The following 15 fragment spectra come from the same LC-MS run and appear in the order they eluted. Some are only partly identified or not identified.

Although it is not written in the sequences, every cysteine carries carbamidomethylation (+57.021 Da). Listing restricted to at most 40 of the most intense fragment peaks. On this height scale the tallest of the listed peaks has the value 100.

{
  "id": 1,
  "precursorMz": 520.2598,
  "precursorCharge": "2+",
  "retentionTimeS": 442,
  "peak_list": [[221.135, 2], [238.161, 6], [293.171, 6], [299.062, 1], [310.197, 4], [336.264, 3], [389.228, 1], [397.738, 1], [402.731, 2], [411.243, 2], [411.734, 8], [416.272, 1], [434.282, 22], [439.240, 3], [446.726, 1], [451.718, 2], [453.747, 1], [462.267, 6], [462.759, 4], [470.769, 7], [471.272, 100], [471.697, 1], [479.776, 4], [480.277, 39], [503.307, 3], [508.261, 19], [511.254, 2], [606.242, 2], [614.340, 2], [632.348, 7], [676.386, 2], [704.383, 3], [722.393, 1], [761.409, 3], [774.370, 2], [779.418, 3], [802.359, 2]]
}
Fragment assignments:
| m/z | ion |
|---|---|
| 238.161 | y2 +GR[+6.0201] |
| 434.282 | y4 +VP |
| 439.240 | b4 |
| 606.242 | b5 +S[+79.9663] |
| 802.359 | b7 +VP |
| 221.135 | y2-17 |
| 416.272 | y4-18 |
| 503.307 | y5-98 |
| 508.261 | b5-98 |
| 704.383 | b7-98 |
| 761.409 | b8-98 |
| 411.243 | a4 |
| 471.272 | precursor-98(2+) |
| 511.254 | precursor-18(2+) |
Proposed peptide: MLPPS[+79.9663]VPGR[+6.0201] (0.80); else MLPPS[+79.9663]PVGR[+6.0201] (0.10)
Neutral mass: 1038.505 Da

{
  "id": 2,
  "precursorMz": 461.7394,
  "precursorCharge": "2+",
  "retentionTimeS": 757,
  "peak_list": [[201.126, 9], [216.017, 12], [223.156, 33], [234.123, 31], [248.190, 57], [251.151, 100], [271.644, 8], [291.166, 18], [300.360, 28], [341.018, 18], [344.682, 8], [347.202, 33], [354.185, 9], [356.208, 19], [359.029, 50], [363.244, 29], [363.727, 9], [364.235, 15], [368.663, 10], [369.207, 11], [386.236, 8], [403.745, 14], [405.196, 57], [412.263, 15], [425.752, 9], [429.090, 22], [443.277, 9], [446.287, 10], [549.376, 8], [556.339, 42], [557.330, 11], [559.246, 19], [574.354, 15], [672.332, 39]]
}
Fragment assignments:
| m/z | ion |
|---|---|
| 248.190 | y2 +PK[+4.0251] |
| 559.246 | y5 +GSS[+79.9663] |
| 672.332 | y6 +L |
| 405.196 | y7(2+) +H |
| 251.151 | b2 +IH |
| 364.235 | b3 +L |
| 574.354 | y6-98 |
| 356.208 | y7-98(2+) |
| 223.156 | a2 |
Proposed peptide: IHLGSS[+79.9663]PK[+4.0251] (0.85); else IHLGS[+79.9663]SPK[+4.0251] (0.15)
Elemental formula: C37H60[2H]4N11O14P | Error: +2.1 ppm | Protein match: Kinetochore-associated protein DSN1 homolog (DSN1, Q9H410) | Protein's organism: Homo sapiens | Neutral mass: 921.464 Da | Order taken from the database: G4-S6, P7-K8

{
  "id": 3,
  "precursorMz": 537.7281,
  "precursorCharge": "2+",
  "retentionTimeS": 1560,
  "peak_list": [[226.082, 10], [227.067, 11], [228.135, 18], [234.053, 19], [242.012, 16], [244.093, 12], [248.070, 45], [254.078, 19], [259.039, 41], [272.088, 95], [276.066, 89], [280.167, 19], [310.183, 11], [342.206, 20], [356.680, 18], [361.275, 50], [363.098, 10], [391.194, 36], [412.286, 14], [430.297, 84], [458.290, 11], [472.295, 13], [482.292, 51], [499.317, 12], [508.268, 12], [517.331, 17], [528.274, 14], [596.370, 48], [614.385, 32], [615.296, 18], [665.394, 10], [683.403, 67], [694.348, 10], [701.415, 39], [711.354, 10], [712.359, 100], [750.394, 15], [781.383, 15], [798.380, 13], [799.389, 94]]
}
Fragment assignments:
| m/z | ion |
|---|---|
| 361.275 | y3 +PLK[+4.0251] |
| 528.274 | y4 +S[+79.9663] |
| 712.359 | y6 +PS |
| 356.680 | y6(2+) |
| 799.389 | y7 +S |
| 276.066 | b2 +DC |
| 363.098 | b3 +S |
| 430.297 | y4-98 |
| 517.331 | y5-98 |
| 614.385 | y6-98 |
| 694.348 | y6-18 |
| 701.415 | y7-98 |
| 781.383 | y7-18 |
| 391.194 | y7-18(2+) |
| 248.070 | a2 |
Proposed peptide: DCSPSS[+79.9663]PLK[+4.0251] (0.99)
Elemental formula: C40H64[2H]4N11O19PS | Error: +1.3 ppm | Protein match: DmX-like protein 1 (DMXL1, Q9Y485) | Protein's organism: Homo sapiens | Neutral mass: 1073.442 Da | Order taken from the database: D1-C2, P4-S5, P7-K9

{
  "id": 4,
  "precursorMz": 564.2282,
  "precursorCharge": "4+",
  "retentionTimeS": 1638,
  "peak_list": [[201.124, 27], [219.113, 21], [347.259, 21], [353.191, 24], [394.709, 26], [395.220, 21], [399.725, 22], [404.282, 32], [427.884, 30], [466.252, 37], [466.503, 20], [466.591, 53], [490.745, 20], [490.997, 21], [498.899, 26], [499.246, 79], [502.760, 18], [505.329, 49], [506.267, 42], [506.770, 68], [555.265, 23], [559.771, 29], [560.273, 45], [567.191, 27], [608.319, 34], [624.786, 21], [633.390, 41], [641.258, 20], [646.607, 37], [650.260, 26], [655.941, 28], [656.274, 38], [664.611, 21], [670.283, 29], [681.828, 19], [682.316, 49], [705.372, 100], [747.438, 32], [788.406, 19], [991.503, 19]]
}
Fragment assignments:
| m/z | ion |
|---|---|
| 347.259 | y3 +PVK[+4.0251] |
| 404.282 | y4 +G |
| 505.329 | y5 +T |
| 633.390 | y7 +GA |
| 747.438 | y8 +N |
| 991.503 | y10 +DE |
| 219.113 | b2 +FA |
Proposed peptide: FAS[+79.9663]DDEHDEHDENGATGPVK[+4.0251] (0.90)
Elemental formula: C89H125[2H]4N26O41P | Error: +1.8 ppm | Protein match: Lupus La protein (SSB, P05455) | Protein's organism: Homo sapiens | Neutral mass: 2252.884 Da | Order taken from the database: F1-A2, S3-H10, D11-E12, G14-A15, P18-K20

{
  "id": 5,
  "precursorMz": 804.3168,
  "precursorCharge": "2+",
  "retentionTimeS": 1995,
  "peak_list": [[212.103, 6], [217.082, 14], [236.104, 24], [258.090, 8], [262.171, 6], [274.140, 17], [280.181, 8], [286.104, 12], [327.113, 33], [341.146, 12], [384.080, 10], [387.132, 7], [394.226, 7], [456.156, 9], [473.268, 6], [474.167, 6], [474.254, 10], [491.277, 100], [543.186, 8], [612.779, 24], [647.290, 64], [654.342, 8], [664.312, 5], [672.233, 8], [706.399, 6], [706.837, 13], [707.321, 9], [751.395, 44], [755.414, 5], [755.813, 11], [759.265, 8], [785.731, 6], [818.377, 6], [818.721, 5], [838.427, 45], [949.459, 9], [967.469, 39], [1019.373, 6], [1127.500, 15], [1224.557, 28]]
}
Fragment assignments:
| m/z | ion |
|---|---|
| 280.181 | y2 +EK[+4.0251] |
| 394.226 | y3 +N |
| 491.277 | y4 +P |
| 654.342 | y5 +Y |
| 751.395 | y6 +P |
| 838.427 | y7 +S |
| 967.469 | y8 +E |
| 1127.500 | y9 +C |
| 1224.557 | y10 +P |
| 612.779 | y10(2+) |
| 217.082 | b2 +SE |
| 384.080 | b3 +S[+79.9663] |
| 262.171 | y2-18 |
| 473.268 | y4-18 |
| 474.254 | y4-17 |
| 949.459 | y8-18 |
| 647.290 | y11-98(2+) |
| 286.104 | b3-98 |
| 543.186 | b5-98 |
| 672.233 | b6-98 |
| 759.265 | b7-98 |
| 1019.373 | b9-98 |
| 212.103 | int PN |
| 258.090 | int PC |
| 341.146 | int PNE |
| 387.132 | int PCE |
| 474.167 | int PCES |
Proposed peptide: SES[+79.9663]PCESPYPNEK[+4.0251] (0.99)
Elemental formula: C63H91[2H]4N16O29PS | Error: +1.9 ppm | Protein match: THO complex subunit 2 (THOC2, Q8NI27) | Protein's organism: Homo sapiens | Neutral mass: 1606.619 Da | Order taken from the database: S1-E2, E12-K13

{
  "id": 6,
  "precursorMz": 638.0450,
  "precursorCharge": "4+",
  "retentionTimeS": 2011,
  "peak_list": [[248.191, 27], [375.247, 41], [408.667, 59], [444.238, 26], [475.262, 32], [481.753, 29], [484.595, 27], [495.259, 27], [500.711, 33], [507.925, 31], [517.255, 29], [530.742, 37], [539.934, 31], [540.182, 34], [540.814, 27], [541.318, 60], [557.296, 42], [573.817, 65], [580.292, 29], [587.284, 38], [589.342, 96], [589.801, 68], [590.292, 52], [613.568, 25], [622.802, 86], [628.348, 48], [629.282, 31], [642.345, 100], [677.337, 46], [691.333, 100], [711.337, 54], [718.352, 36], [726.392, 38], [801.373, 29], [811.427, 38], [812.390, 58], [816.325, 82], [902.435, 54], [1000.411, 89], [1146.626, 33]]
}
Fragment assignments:
| m/z | ion |
|---|---|
| 248.191 | y2 +PK[+4.0251] |
| 816.325 | y7 |
| 408.667 | y7(2+) |
| 1000.411 | y9 +PS |
| 500.711 | y9(2+) |
| 530.742 | b9(2+) |
| 587.284 | b10(2+) +L |
| 622.802 | b11(2+) +A |
| 691.333 | b12(2+) +H |
| 517.255 | b14(3+) +PA |
| 718.352 | y7-98 |
| 902.435 | y9-98 |
| 481.753 | b9-98(2+) |
| 1146.626 | b11-98 |
| 573.817 | b11-98(2+) |
| 642.345 | b12-98(2+) |
| 726.392 | b14-98(2+) |
Proposed peptide: R[+6.0201]HSAS[+79.9663]NLHALAHPAPSPGS[+79.9663]CSPK[+4.0251] (0.35); else R[+6.0201]HSAS[+79.9663]NLHALAHPAPSPGSCS[+79.9663]PK[+4.0251] (0.20); else R[+6.0201]HS[+79.9663]ASNLHALAHPAPSPGS[+79.9663]CSPK[+4.0251] (0.20); else R[+6.0201]HS[+79.9663]ASNLHALAHPAPSPGSCS[+79.9663]PK[+4.0251] (0.15)
Protein match: mRNA decay activator protein ZFP36L2 (ZFP36L2, P47974) | Protein's organism: Homo sapiens | Neutral mass: 2548.151 Da

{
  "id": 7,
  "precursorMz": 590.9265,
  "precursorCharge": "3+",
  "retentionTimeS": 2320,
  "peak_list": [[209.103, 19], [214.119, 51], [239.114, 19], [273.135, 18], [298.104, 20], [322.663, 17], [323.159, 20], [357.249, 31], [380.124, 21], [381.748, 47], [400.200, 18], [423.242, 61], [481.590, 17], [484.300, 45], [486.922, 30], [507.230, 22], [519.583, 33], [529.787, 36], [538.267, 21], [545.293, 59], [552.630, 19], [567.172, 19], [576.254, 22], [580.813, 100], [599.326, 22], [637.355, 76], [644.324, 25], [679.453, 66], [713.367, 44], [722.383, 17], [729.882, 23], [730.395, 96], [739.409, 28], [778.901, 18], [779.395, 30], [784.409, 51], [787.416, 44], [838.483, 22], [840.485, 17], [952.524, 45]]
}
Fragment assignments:
| m/z | ion |
|---|---|
| 484.300 | y4 |
| 599.326 | y5 +D |
| 713.367 | y6 +N |
| 784.409 | y7 +A |
| 239.114 | b2 +HT |
| 507.230 | b5 +GPN |
| 576.254 | b6-98 |
Proposed peptide: HTGPNS[+79.9663]PDTANDGFVR[+6.0201] (0.85)
Elemental formula: C64[13C]6H106N23O29P | Error: +6.3 ppm | Neutral mass: 1769.758 Da | Order taken from the database: H1-T2, G3-N5, S6-T9, G13-R16

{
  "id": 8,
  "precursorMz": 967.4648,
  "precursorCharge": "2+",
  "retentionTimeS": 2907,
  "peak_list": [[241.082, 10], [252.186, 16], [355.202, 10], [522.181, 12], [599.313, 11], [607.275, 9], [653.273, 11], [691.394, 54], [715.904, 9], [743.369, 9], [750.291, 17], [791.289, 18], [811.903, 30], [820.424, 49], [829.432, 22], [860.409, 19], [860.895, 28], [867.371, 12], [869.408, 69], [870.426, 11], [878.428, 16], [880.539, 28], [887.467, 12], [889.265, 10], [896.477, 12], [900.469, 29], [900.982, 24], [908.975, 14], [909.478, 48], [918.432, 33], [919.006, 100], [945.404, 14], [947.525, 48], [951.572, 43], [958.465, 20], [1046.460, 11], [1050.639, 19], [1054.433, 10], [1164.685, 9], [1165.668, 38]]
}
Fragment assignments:
| m/z | ion |
|---|---|
| 252.186 | y2 +TK[+4.0251] |
| 691.394 | y6 |
| 880.539 | y8 +GK[+4.0251] |
| 951.572 | y9 +A |
| 1050.639 | y10 +V |
| 1165.668 | y11 +D |
| 241.082 | b2-18 |
| 958.465 | precursor-18(2+) |
Proposed peptide: EEET[+79.9663]SIDVAGK[+4.0251]PNEVTK[+4.0251] (0.50); else EEETS[+79.9663]IDVAGK[+4.0251]PNEVTK[+4.0251] (0.40)
Protein match: Monocarboxylate transporter 1 (SLC16A1, P53985) | Protein's organism: Homo sapiens | Neutral mass: 1932.915 Da

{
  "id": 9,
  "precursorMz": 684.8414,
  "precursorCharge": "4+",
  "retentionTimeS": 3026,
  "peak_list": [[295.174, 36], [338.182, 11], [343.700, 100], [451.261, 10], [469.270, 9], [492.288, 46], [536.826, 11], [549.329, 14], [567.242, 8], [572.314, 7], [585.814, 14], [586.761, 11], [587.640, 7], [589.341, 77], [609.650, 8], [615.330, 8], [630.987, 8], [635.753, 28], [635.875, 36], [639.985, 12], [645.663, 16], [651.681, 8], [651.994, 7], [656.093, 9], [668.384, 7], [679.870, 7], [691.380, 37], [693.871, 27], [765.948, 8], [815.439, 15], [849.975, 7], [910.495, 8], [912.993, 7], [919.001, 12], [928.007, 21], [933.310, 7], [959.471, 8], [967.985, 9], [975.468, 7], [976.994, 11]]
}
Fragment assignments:
| m/z | ion |
|---|---|
| 492.288 | y4 |
| 589.341 | y5 +P |
| 295.174 | y5(2+) |
| 343.700 | y6(2+) +P |
| 815.439 | y7 +E |
| 975.468 | y8 +C |
| 691.380 | y18(3+) |
| 572.314 | y5-17 |
| 668.384 | y6-18 |
| 976.994 | b17-98(2+) |
Proposed peptide: SS[+79.9663]PK[+4.0251]T[+79.9663]PPR[+6.0201]R[+6.0201]PVPVADCEPPPVDR[+6.0201] (0.40); else S[+79.9663]S[+79.9663]PK[+4.0251]TPPR[+6.0201]R[+6.0201]PVPVADCEPPPVDR[+6.0201] (0.25); else S[+79.9663]SPK[+4.0251]T[+79.9663]PPR[+6.0201]R[+6.0201]PVPVADCEPPPVDR[+6.0201] (0.20)
Protein match: GRB2-associated-binding protein 1 (GAB1, Q13480) | Protein's organism: Homo sapiens | Neutral mass: 2735.336 Da

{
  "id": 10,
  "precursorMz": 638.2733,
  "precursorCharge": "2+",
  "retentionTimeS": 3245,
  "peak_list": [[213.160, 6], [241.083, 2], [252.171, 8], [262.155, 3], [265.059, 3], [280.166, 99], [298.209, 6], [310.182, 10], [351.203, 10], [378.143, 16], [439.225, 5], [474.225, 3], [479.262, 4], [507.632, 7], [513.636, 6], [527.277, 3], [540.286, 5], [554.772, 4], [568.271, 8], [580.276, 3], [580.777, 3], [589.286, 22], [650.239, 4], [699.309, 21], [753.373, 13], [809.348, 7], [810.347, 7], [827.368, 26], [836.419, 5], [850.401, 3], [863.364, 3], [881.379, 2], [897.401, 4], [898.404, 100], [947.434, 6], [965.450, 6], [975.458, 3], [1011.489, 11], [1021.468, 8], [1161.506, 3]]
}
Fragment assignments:
| m/z | ion |
|---|---|
| 310.182 | y2 +ER[+6.0201] |
| 439.225 | y3 +E |
| 568.271 | y4 +E |
| 699.309 | y5 +M |
| 827.368 | y6 +Q |
| 898.404 | y7 +A |
| 1011.489 | y8 +L |
| 554.772 | y9(2+) +P |
| 265.059 | b2 +S[+79.9663]P |
| 378.143 | b3 +L |
| 810.347 | y6-17 |
| 881.379 | y7-17 |
| 280.166 | b3-98 |
| 351.203 | b4-98 |
| 479.262 | b5-98 |
| 589.286 | precursor-98(2+) |
Proposed peptide: S[+79.9663]PLAQMEEER[+6.0201] (0.99)
Elemental formula: C42[13C]6H81N14O22PS | Error: +0.9 ppm | Protein match: Septin-7 (SEPTIN7, Q16181) | Protein's organism: Homo sapiens | Neutral mass: 1274.532 Da | Order taken from the database: E9-R10

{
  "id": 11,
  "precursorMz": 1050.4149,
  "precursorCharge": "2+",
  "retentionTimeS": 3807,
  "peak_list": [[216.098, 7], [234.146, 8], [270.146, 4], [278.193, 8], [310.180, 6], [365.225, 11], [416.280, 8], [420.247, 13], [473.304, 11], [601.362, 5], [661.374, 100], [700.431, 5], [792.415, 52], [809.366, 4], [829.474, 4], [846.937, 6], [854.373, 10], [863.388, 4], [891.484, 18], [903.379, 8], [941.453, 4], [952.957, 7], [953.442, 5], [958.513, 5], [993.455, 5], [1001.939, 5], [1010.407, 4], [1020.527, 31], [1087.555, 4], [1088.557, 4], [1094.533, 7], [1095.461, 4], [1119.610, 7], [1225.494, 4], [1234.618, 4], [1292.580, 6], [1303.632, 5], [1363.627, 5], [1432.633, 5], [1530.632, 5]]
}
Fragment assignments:
| m/z | ion |
|---|---|
| 278.193 | y2 +PR[+6.0201] |
| 365.225 | y3 +S |
| 661.374 | y6 +PAQ |
| 792.415 | y7 +M |
| 891.484 | y8 +V |
| 1020.527 | y9 +E |
| 1234.618 | y11 +DV |
| 216.098 | b2 +NT |
Proposed peptide: NTSS[+79.9663]DNS[+79.9663]DVEVMPAQSPR[+6.0201] (0.50); else NTS[+79.9663]SDNS[+79.9663]DVEVMPAQSPR[+6.0201] (0.40); else NTS[+79.9663]S[+79.9663]DNSDVEVMPAQSPR[+6.0201] (0.05)
Protein match: Chromodomain-helicase-DNA-binding protein 8 (CHD8, Q9HCK8) | Protein's organism: Homo sapiens | Neutral mass: 2098.815 Da

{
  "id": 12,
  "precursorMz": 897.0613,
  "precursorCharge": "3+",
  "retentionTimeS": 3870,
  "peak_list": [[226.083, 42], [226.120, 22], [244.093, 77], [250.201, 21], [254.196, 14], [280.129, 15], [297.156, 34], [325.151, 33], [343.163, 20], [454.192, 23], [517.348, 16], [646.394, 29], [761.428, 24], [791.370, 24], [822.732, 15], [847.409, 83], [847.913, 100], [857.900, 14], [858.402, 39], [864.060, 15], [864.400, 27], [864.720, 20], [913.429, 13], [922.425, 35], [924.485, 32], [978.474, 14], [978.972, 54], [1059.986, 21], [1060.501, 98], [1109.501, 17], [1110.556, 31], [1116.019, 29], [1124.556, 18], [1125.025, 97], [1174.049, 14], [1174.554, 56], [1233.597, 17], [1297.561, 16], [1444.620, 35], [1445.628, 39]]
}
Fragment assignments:
| m/z | ion |
|---|---|
| 517.348 | y4 |
| 646.394 | y5 +E |
| 761.428 | y6 +D |
| 924.485 | y7 +Y |
| 1110.556 | y9 +GE |
| 1109.501 | y17(2+) |
| 244.093 | b2 +EN |
| 343.163 | b3 +V |
| 857.900 | y14-98(2+) |
| 922.425 | y15-98(2+) |
| 978.972 | y16-98(2+) |
| 1060.501 | y17-98(2+) |
| 1125.025 | y18-98(2+) |
| 1174.554 | y19-98(2+) |
| 226.083 | b2-18 |
| 325.151 | b3-18 |
| 454.192 | b4-18 |
| 864.400 | precursor-98(3+) |
Proposed peptide: ENVEYIER[+6.0201]EES[+79.9663]DGEYDEFGR[+6.0201]K[+4.0251] (0.99)
Elemental formula: C98[13C]12H158[2H]4N29O47P | Error: +1.9 ppm | Protein match: Zinc finger Ran-binding domain-containing protein 2 (ZRANB2, O95218) | Protein's organism: Homo sapiens | Neutral mass: 2688.162 Da | Order taken from the database: E1-N2, Y5-D12, G13-E14, F18-K21

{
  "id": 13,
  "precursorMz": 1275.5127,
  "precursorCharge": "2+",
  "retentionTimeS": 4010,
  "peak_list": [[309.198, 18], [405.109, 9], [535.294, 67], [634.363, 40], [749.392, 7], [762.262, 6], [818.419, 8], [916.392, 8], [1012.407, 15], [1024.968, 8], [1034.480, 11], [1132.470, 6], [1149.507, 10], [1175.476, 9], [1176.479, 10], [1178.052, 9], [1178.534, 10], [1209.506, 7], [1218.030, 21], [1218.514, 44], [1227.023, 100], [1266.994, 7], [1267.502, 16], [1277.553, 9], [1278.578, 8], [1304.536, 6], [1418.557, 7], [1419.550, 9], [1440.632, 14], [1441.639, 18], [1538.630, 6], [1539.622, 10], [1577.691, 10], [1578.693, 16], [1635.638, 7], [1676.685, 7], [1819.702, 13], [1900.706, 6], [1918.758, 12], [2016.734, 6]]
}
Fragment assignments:
| m/z | ion |
|---|---|
| 309.198 | y2 +QR[+6.0201] |
| 535.294 | y4 +PE |
| 634.363 | y5 +V |
| 749.392 | y6 +D |
| 916.392 | y7 +S[+79.9663] |
| 1132.470 | y9 +TD |
| 1538.630 | y12 +YQD |
| 405.109 | b3 +CED |
| 762.262 | b6 +LDE |
| 1012.407 | b8 +LH |
| 1175.476 | b9 +Y |
| 1418.557 | b11 +QD |
| 818.419 | y7-98 |
| 1034.480 | y9-98 |
| 1149.507 | y10-98 |
| 1440.632 | y12-98 |
| 1577.691 | y13-98 |
| 1266.994 | precursor-17(2+) |
| 1176.479 | b9 isotope |
| 1267.502 | precursor-17(2+) isotope |
| 1419.550 | b11 isotope |
| 1441.639 | y12-98 isotope |
| 1539.622 | y12 isotope |
| 1578.693 | y13-98 isotope |
Proposed peptide: CEDLDELHYQDTDS[+79.9663]DVPEQR[+6.0201] (0.98)
Elemental formula: C94[13C]6H151N28O46PS | Error: +4.4 ppm | Protein match: Myb-related protein B (MYBL2, P10244) | Protein's organism: Homo sapiens | Neutral mass: 2549.011 Da | Order taken from the database: C1-D3, L4-E6, L7-H8, Q10-D11, T12-D13, P17-E18, Q19-R20

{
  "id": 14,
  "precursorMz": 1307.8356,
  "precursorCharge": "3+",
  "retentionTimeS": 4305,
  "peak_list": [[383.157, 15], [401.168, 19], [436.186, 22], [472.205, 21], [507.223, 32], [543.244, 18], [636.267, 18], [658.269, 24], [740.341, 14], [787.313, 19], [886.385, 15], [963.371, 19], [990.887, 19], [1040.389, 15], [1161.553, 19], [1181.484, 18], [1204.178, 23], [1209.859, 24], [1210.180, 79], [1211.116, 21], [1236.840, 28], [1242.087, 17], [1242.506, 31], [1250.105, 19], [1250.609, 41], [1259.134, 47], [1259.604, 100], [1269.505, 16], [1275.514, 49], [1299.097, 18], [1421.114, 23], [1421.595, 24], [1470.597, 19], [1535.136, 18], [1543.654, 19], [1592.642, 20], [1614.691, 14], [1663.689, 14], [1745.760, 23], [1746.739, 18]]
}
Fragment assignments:
| m/z | ion |
|---|---|
| 436.186 | y3 +CEK |
| 507.223 | y4 +A |
| 636.267 | y5 +E |
| 383.157 | y6(2+) +E |
| 401.168 | b4 |
| 472.205 | b5 +A |
| 543.244 | b6 +A |
| 658.269 | b7 +D |
| 787.313 | b8 +E |
| 886.385 | b9 +V |
| 1745.760 | b16 |
| 963.371 | y8-98 |
| 1470.597 | b14-18 |
Proposed peptide: SPSEAADEVCALEEKEPQKNES[+79.9663]S[+79.9663]NAS[+79.9663]EEEACEK (0.80)
Neutral mass: 3920.485 Da

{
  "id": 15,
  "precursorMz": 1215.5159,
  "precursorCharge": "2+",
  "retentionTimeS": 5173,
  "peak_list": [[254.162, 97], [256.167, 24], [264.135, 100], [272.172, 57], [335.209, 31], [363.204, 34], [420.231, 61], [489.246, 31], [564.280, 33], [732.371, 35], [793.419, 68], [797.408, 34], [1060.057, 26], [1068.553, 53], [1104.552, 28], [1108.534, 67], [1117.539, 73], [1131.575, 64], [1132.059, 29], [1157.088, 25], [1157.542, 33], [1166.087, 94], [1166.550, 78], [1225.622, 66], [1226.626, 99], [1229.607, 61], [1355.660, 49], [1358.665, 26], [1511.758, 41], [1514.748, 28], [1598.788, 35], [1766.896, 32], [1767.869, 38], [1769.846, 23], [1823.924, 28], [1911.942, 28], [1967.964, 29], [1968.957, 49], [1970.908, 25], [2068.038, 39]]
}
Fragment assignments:
| m/z | ion |
|---|---|
| 272.172 | y2 +PR |
| 254.162 | b2 +RP |
| 420.231 | b4-98 |
Proposed peptide: RPPS[+79.9663]PDVIVLS[+79.9663]DNEQPSS[+79.9663]PR (0.20); else RPPS[+79.9663]PDVIVLSDNEQPS[+79.9663]S[+79.9663]PR (0.10)
Neutral mass: 2429.017 Da

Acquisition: Taxonomy: Homo sapiens. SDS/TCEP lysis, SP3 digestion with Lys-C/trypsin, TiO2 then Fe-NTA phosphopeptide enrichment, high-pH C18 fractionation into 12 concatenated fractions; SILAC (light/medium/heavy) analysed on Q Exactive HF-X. The sample: strain: Jurkat (CD22BBz CAR clone) co-incubated with NALM6; material: cells; time: 15 min co-incubation; extract: phosphopeptides (TiO2 and Fe-NTA enrichment); fraction: high pH fraction 6. The peptides result from digestion with trypsin. Acquisition details: instrument Q Exactive HF-X, fragmentation HCD.